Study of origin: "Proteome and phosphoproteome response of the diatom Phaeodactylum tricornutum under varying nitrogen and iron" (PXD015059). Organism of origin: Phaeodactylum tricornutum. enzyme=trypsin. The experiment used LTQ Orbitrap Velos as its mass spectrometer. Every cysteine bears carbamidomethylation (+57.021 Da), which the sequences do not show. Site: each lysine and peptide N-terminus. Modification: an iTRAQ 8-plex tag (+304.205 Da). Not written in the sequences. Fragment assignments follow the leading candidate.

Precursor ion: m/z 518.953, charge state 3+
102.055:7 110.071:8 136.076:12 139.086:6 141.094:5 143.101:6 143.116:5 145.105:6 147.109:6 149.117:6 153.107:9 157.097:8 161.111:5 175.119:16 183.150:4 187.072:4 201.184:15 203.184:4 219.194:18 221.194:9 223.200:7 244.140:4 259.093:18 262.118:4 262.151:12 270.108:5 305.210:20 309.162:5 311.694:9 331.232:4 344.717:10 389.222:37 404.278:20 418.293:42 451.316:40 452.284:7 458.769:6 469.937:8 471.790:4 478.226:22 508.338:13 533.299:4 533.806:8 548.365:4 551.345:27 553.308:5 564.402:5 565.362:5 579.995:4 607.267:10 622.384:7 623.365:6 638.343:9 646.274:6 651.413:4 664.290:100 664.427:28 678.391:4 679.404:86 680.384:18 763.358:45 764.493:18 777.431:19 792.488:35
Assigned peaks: 175.119 -> y1, 262.151 -> y2, 478.226 -> y4, 607.267 -> y5, 664.290 -> y6, 763.358 -> y7, 418.293 -> b1, 565.362 -> b2, 622.384 -> b3, 679.404 -> b4, 792.488 -> b5, 244.140 -> y2-H2O, 646.274 -> y6-H2O, 651.413 -> a4, 764.493 -> a5, 157.097 -> int. VG, 187.072 -> int. GE, 262.118 -> int. FGG, 102.055 -> imm(E), 305.210 -> whole tag
Putative peptide: LFGGIVGESESR
Chance of being right: 99%
Competing matches: nothing close
Elemental formula: C61[13C]7H111N18[15N]O22
Bond coverage: 10 of 11
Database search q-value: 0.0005
Observed mass: 1553.837 Da
Stretches of unproven order: S9-E10